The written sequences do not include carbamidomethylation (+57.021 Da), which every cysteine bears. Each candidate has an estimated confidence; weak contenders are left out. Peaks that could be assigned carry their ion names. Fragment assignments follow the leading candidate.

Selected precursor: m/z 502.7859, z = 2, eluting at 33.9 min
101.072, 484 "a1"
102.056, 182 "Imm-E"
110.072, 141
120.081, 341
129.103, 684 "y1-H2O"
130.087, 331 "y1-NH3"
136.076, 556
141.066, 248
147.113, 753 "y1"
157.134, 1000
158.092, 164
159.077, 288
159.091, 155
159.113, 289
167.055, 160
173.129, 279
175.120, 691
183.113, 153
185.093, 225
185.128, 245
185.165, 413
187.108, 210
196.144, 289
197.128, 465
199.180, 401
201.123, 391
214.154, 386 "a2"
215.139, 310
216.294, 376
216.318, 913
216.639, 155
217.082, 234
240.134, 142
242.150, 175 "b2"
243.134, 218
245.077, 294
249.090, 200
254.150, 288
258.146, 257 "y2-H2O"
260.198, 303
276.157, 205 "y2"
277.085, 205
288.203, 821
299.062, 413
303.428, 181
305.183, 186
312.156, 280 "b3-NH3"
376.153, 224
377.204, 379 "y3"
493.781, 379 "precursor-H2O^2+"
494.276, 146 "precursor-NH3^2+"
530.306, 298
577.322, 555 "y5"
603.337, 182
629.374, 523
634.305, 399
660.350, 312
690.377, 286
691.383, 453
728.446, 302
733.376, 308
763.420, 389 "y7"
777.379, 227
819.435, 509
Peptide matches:
* QLSVTVTEK, probability 0.99
Mods: none; Formula: C43H77N11O16; Calculated monoisotopic mass: 1003.5550 Da; Precursor error: +2.3 ppm; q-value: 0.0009; Protein match: Unconventional myosin-Ia (Myo1a, O88329); Position in protein: 994-1002; Species: Mus musculus; Observed mass: 1003.557 Da; Stretches of unproven order: Q1-L2, S3-V4, T5-V6

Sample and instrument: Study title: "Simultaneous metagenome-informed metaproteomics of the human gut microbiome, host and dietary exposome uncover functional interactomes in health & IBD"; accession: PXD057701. The study covers Homo sapiens and Mus musculus. Proteolysis was carried out with trypsin. The fragmentation method was HCD.